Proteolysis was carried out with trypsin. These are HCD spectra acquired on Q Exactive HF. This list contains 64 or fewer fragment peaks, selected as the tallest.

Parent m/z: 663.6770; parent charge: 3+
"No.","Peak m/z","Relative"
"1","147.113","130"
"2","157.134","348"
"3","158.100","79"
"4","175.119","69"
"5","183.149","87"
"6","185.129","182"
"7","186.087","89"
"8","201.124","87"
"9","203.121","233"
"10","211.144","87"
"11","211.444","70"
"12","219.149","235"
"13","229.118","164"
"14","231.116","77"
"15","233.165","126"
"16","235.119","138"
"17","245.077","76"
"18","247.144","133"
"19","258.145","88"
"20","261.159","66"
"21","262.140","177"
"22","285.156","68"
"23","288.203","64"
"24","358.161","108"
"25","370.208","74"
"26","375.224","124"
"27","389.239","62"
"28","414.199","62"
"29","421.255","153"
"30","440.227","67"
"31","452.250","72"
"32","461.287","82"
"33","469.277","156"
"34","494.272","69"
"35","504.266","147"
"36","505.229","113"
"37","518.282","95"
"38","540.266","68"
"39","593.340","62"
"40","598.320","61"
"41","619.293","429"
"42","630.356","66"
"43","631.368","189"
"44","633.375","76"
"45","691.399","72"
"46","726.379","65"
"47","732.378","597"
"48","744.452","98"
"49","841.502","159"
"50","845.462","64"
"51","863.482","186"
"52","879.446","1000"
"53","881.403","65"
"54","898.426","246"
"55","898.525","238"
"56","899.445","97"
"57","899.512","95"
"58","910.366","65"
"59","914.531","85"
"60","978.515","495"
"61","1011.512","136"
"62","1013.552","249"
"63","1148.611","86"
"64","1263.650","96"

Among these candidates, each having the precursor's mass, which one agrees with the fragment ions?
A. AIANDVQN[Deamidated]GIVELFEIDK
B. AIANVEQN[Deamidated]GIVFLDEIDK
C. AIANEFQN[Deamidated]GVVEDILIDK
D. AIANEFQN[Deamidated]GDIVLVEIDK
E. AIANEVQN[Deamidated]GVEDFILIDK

B, peptide AIANVEQN[Deamidated]GIVFLDEIDK.

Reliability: very high
Peak annotations: y1 (147.113); a2 (157.134); b2 (185.129); internal AN (186.087); internal VE-CO (201.124); internal VF-CO (219.149); internal VE (229.118); internal FL-CO (233.165); internal DE (245.077); internal VF (247.144); internal FL (261.159); y2 (262.140); internal ANV (285.156); internal LDE (358.161); b4 (370.208); y3 (375.224); internal ANVE (414.199); y7^2 (440.227); b5-NH3 (452.250); b5 (469.277); y4 (504.266); internal FLDE (505.229); b6 (598.320); y5 (619.293); b7 (726.379); y6 (732.378); y7 (879.446); b9-NH3 (881.403); b9 (898.426); y8 (978.515); b10 (1011.512); y10 (1148.611); y11 (1263.650)